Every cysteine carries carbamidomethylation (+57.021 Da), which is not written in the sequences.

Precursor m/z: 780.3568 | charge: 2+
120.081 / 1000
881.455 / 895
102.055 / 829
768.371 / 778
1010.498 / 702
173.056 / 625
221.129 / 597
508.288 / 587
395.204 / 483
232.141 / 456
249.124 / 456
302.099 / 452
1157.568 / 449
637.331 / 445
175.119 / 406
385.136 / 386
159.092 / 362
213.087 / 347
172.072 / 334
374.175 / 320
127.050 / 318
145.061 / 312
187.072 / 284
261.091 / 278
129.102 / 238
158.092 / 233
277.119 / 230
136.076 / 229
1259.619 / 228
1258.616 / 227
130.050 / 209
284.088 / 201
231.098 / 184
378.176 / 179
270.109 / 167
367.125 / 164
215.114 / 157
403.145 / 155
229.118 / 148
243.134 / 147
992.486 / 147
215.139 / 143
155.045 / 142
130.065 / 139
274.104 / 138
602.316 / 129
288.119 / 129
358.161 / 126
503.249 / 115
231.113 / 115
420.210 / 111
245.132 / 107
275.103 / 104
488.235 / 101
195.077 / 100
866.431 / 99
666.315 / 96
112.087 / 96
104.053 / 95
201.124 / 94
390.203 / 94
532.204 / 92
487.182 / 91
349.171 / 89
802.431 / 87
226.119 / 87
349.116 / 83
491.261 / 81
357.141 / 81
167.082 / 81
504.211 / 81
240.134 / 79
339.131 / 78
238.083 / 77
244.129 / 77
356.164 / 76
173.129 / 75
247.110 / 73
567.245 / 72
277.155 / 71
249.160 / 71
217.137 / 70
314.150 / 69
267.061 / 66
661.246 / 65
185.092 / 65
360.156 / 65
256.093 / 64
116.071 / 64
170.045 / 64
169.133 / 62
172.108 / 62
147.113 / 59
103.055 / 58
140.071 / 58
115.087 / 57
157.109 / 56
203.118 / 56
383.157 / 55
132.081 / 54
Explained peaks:
120.08,immonium F
881.46,y_7
102.06,immonium E
768.37,y_6
1010.50,y_8
173.06,b_2
221.13,int TF-CO
508.29,y_4
395.20,y_3
232.14,y_2
249.12,int TF
302.10,b_3
1157.57,y_9
637.33,y_5
175.12,y_1
385.14,b_4-H2O
213.09,int ET-H2O
374.18,int Q(+0.98)LM
145.06,a_2
187.07,int GE
261.09,int ME
158.09,y_1-NH3
277.12,int FQ(+0.98)
136.08,immonium Y
1259.62,y_10 iso1
1258.62,y_10
284.09,b_3-H2O
231.10,int ET
378.18,y_3-NH3
270.11,int GET-H2O
215.11,y_2-NH3
403.15,b_4
243.13,int Q(+0.98)L
992.49,y_8-H2O
215.14,int Q(+0.98)L-CO
155.05,b_2-H2O
274.10,a_3
288.12,int GET
231.11,int TF-H2O
245.13,int LM
112.09,immonium R-NH3
104.05,immonium M
390.20,int FQ(+0.98)L
532.20,b_5-H2O
491.26,y_4-NH3
277.16,int LY
249.16,int LY-CO
217.14,int LM-CO
661.25,b_6-H2O
157.11,y_1-H2O
Proposed sequence: DGETFQ(+0.98)LMELYGR, high
Mods: deamidation on Q6
Elemental formula: C68H102N16O24S
Monoisotopic mass: 1558.6974 Da
Precursor error: +1.1 ppm
Intensity explained: 74%
Observed mass: 1558.699 Da

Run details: The biological material was derived from Rattus norvegicus. Recorded for this sample: method: nanoLC-MS/MS, data-dependent acquisition, label-free. The protease here was trypsin.